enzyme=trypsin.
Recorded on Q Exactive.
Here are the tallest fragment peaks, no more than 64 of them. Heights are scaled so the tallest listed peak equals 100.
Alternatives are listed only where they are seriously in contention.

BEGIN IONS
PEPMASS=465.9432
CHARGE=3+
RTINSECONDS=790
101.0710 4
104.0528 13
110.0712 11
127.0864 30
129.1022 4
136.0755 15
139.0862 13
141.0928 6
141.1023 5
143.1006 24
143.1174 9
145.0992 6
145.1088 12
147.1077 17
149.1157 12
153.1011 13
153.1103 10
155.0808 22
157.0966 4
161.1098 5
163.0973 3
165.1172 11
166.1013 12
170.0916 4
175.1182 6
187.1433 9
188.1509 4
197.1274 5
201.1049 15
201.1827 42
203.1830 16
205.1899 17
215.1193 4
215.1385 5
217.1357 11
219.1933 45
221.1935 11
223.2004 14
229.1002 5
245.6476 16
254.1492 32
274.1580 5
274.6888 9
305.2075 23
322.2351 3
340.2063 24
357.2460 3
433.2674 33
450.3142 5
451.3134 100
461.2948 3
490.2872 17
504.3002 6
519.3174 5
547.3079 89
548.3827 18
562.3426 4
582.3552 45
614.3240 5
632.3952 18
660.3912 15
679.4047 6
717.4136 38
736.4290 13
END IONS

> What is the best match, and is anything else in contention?
[iTRAQ8plex]-QGGLGPMK[iTRAQ8plex] - 0.99

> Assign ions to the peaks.
451.31 = y1 | 582.36 = y2 | 679.40 = y3 | 340.21 = y3++ | 736.43 = y4 | 433.27 = b1 | 490.29 = b2 | 547.31 = b3 | 660.39 = b4 | 717.41 = b5 | 519.32 = a3 | 632.40 = a4 | 101.07 = Imm-Q | 104.05 = Imm-M | 305.21 = tag ion

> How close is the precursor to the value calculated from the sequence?
The calculated m/z equals 465.9461; accordingly, the error equals -6.3 ppm.